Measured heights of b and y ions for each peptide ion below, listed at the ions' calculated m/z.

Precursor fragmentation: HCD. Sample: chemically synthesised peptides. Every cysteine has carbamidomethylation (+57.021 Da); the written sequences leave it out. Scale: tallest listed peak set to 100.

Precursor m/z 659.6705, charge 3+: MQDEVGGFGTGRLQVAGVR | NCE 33
BEGIN PEAKS
• ion 175.119: 8 = y1
• ion 260.106: 14 = b2
• ion 375.133: 9 = b3
• ion 402.246: 2 = y4
• ion 478.293: 2 = y9^2+
• ion 501.314: 2 = y5
• ion 504.176: 5 = b4
• ion 528.817: 2 = y10^2+
• ion 557.328: 9 = y11^2+
• ion 629.373: 2 = y6
• ion 630.862: 5 = y12^2+
• ion 659.373: 37 = y13^2+
• ion 687.884: 95 = y14^2+
• ion 737.418: 44 = y15^2+
• ion 742.457: 3 = y7
• ion 801.939: 39 = y16^2+
• ion 859.453: 100 = y17^2+
• ion 923.482: 15 = y18^2+
END PEAKS

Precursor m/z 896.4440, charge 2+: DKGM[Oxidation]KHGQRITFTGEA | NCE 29
BEGIN PEAKS
• ion 244.129: 8 = b2
• ion 377.167: 7 = y4
• ion 448.186: 12 = b4
• ion 524.235: 8 = y5
• ion 576.281: 29 = b5
• ion 625.283: 6 = y6
• ion 634.830: 9 = b11^2+
• ion 672.855: 6 = y12^2+
• ion 708.364: 28 = b12^2+
• ion 746.372: 6 = y13^2+
• ion 758.888: 26 = b13^2+
• ion 774.883: 51 = y14^2+
• ion 787.399: 15 = b14^2+
• ion 838.930: 100 = y15^2+
• ion 851.920: 64 = b15^2+
• ion 894.468: 11 = y8
• ion 898.420: 5 = b8
• ion 1022.527: 8 = y9
• ion 1079.548: 63 = y10
• ion 1216.607: 65 = y11
• ion 1344.702: 11 = y12
END PEAKS

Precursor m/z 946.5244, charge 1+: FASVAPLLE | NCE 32
BEGIN PEAKS
• ion 219.113: 12 = b2
• ion 261.145: 35 = y2
• ion 306.145: 11 = b3
• ion 374.229: 6 = y3
• ion 405.213: 5 = b4
• ion 471.281: 100 = y4
• ion 476.250: 6 = b5
• ion 542.318: 22 = y5
• ion 573.303: 3 = b6
• ion 799.471: 2 = b8
END PEAKS

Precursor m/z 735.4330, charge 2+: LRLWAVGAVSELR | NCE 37
BEGIN PEAKS
• ion 175.119: 95 = y1
• ion 270.192: 22 = b2
• ion 288.203: 100 = y2
• ion 434.264: 6 = b8^2+
• ion 504.278: 9 = y4
• ion 640.393: 7 = b5
• ion 678.891: 8 = y12^2+
• ion 731.405: 48 = y7
• ion 739.461: 8 = b6
• ion 796.483: 20 = b7
• ion 830.473: 35 = y8
• ion 867.520: 35 = b8
• ion 901.510: 53 = y9
• ion 966.588: 19 = b9
• ion 1053.620: 6 = b10
• ion 1087.589: 51 = y10
• ion 1182.663: 65 = b11
• ion 1200.674: 62 = y11
END PEAKS

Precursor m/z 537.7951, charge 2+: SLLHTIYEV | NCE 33
BEGIN PEAKS
• ion 118.086: 100 = y1
• ion 201.123: 9 = b2
• ion 451.266: 41 = b4
• ion 552.314: 75 = b5
• ion 665.398: 57 = b6
• ion 828.461: 62 = b7
• ion 957.504: 31 = b8
END PEAKS

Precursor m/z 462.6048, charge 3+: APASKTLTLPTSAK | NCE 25
BEGIN PEAKS
• ion 147.113: 4 = y1
• ion 169.097: 19 = b2
• ion 240.134: 2 = b3
• ion 252.145: 37 = y5^2+
• ion 305.182: 4 = y3
• ion 308.687: 4 = y6^2+
• ion 385.724: 4 = b8^2+
• ion 406.230: 6 = y4
• ion 442.266: 6 = b9^2+
• ion 503.282: 100 = y5
• ion 530.324: 6 = y10^2+
• ion 573.840: 12 = y11^2+
• ion 609.359: 62 = y12^2+
• ion 616.366: 12 = y6
• ion 657.885: 37 = y13^2+
• ion 669.393: 4 = b7
• ion 717.414: 15 = y7
• ion 770.441: 12 = b8
• ion 830.498: 6 = y8
• ion 883.525: 6 = b9
• ion 931.546: 8 = y9
END PEAKS

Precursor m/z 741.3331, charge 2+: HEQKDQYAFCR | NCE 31
BEGIN PEAKS
• ion 175.119: 6 = y1
• ion 267.109: 100 = b2
• ion 395.167: 6 = b3
• ion 482.218: 11 = y3
• ion 523.262: 5 = b4
• ion 553.255: 19 = y4
• ion 608.282: 5 = y9^2+
• ion 638.289: 14 = b5
• ion 672.804: 17 = y10^2+
• ion 716.318: 24 = y5
• ion 844.377: 51 = y6
• ion 959.404: 52 = y7
• ion 1087.499: 41 = y8
• ion 1215.557: 85 = y9
• ion 1344.600: 26 = y10
END PEAKS

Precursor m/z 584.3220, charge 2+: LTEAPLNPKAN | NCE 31
BEGIN PEAKS
• ion 133.061: 4 = y1
• ion 215.139: 42 = b2
• ion 332.193: 5 = y3
• ion 344.182: 21 = b3
• ion 377.216: 31 = y7^2+
• ion 412.735: 15 = y8^2+
• ion 415.219: 15 = b4
• ion 429.246: 61 = y4
• ion 518.295: 12 = b10^2+
• ion 527.780: 5 = y10^2+
• ion 543.289: 17 = y5
• ion 656.373: 5 = y6
• ion 753.425: 100 = y7
• ion 824.462: 34 = y8
• ion 953.505: 27 = y9
• ion 1054.553: 11 = y10
END PEAKS

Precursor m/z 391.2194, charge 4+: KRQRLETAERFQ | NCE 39
BEGIN PEAKS
• ion 147.076: 32 = y1
• ion 271.168: 6 = b6^3+
• ion 285.185: 25 = b4^2+
• ion 294.145: 16 = y2
• ion 304.851: 4 = b7^3+
• ion 341.727: 12 = b5^2+
• ion 406.248: 85 = b6^2+
• ion 413.262: 8 = b3
• ion 423.578: 100 = b10^3+
• ion 450.246: 51 = y3
• ion 456.772: 37 = b7^2+
• ion 472.600: 11 = b11^3+
• ion 492.291: 33 = b8^2+
• ion 497.254: 6 = y8^2+
• ion 556.812: 78 = b9^2+
• ion 579.289: 60 = y4
• ion 650.326: 14 = y5
END PEAKS

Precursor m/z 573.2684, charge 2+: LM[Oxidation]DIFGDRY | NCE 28
BEGIN PEAKS
• ion 261.127: 23 = b2
• ion 338.182: 5 = y2
• ion 376.154: 35 = b3
• ion 453.209: 2 = y3
• ion 482.731: 2 = b8^2+
• ion 489.238: 10 = b4
• ion 510.231: 29 = y4
• ion 516.726: 11 = y8^2+
• ion 636.306: 2 = b5
• ion 657.299: 71 = y5
• ion 770.383: 21 = y6
• ion 885.410: 100 = y7
• ion 1032.446: 13 = y8
END PEAKS

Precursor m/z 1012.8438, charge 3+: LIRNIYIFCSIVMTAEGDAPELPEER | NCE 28
BEGIN PEAKS
• ion 175.119: 16 = y1
• ion 304.162: 11 = y2
• ion 435.222: 11 = y7^2+
• ion 530.257: 75 = y4
• ion 597.329: 5 = b9^2+
• ion 610.404: 7 = b5
• ion 640.845: 7 = b10^2+
• ion 643.341: 22 = y5
• ion 746.921: 5 = b12^2+
• ion 772.384: 7 = y6
• ion 773.467: 11 = b6
• ion 869.436: 100 = y7
• ion 886.551: 27 = b7
• ion 940.473: 38 = y8
• ion 991.516: 4 = b17^2+
• ion 1002.456: 4 = y18^2+
• ion 1033.619: 9 = b8
• ion 1055.500: 16 = y9
• ion 1112.522: 47 = y10
• ion 1193.650: 5 = b9
• ion 1241.564: 31 = y11
• ion 1280.682: 9 = b10
• ion 1312.602: 20 = y12
• ion 1393.766: 18 = b11
• ion 1413.649: 20 = y13
• ion 1492.834: 9 = b12
• ion 1544.690: 7 = y14
• ion 1643.758: 5 = y15
END PEAKS